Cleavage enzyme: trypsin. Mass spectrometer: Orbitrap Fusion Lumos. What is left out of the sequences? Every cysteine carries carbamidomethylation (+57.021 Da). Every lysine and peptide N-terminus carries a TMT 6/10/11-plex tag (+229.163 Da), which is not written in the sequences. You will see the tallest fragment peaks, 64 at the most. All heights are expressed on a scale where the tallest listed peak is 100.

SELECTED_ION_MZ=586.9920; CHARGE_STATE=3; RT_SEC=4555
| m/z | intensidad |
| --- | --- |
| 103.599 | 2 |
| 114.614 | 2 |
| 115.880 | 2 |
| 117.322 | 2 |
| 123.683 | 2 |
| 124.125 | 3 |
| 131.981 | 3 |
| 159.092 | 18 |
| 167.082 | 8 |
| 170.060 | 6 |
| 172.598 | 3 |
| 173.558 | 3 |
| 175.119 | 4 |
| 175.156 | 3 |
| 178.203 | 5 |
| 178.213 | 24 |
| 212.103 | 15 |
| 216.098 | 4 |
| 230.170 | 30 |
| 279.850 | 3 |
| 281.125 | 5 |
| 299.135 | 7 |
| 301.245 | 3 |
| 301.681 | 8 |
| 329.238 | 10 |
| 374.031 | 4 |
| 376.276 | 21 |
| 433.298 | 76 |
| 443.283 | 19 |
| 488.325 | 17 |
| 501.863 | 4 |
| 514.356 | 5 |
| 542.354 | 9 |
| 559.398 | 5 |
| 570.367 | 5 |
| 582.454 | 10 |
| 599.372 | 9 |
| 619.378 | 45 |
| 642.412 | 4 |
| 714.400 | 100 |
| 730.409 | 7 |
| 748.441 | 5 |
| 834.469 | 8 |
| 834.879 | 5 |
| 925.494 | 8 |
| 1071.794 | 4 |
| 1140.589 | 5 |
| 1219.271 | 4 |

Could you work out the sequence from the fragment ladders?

Precursor: m/z 586.9920; charge: 3+; neutral mass: 1757.954 Da.

For the y series, read from the C-terminus and start from water plus a proton (19.018):
y1 376.276: +357.258 = K(+229.16)
y2 433.298: +57.022 = G
y3 619.378: +186.080 = W
y5 834.469: +215.091 = maybe N + T, or Q + S; order not shown
Intact peptide (MH+) less the final y ion: 924.49 = unidentified residues

The b-ion series, read from the N-terminus, with a start of 1.007 (one proton):
b1 329.238: +328.231 = V with the terminal +229.16
b2 443.283: +114.045 = N
b3 542.354: +99.071 = V
b4 599.372: +57.018 = G
b5 714.400: +115.028 = D
b7 925.494: +211.094 = maybe N + P; order not shown
b9 1140.589: +215.095 = maybe N + T, or Q + S; order not shown
Beyond the last b ion, up to the whole peptide (MH+, less water): 600.36 = unidentified residues

Together the steps give VNVGD[gap 211.094][gap 215.095]WGK, with each open stretch written as its mass.

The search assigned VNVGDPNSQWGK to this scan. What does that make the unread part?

Gap 211.094 -> PN (211.096)
Gap 215.095 -> SQ (215.091)
The whole peptide comes to 1757.947 Da, against 1757.954 measured.

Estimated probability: 99%
Assignments:
- 376.276: y1+
- 433.298: y2+
- 619.378: y3+
- 834.469: y5+
- 329.238: b1+
- 443.283: b2+
- 542.354: b3+
- 599.372: b4+
- 714.400: b5+
- 925.494: b7+
- 1140.589: b9+
- 301.681: y3-NH3++
- 730.409: y4-NH3+
- 301.245: a1+
- 514.356: a3+
- 212.103: int PN
- 216.098: int SQ
- 281.125: int PNS-H2O
- 299.135: int PNS
- 159.092: immonium W
- 230.170: tag ion